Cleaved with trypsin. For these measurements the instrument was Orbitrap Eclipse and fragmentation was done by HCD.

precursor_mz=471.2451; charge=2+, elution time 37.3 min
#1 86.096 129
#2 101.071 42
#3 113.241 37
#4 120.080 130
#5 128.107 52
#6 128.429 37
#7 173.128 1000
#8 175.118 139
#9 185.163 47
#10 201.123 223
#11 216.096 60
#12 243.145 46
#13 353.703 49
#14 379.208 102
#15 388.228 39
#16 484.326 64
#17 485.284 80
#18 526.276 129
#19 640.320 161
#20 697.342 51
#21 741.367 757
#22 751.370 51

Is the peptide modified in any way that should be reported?
No, nothing to report.

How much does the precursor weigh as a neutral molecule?
Take the m/z, subtract 1.00728, multiply what remains by 2, and you get 940.476 Da.

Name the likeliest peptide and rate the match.
TVTNFGFR (secure)

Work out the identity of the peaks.
173.128: a2 | 741.367: y6 | 201.123: b2 | 640.320: y5 | 175.118: y1 | 120.080: imm(F) | 526.276: y4 | 379.208: y3 | 216.096: int(TN)

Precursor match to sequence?
The calculated m/z comes out at 471.2456, for an error of -1.1 ppm.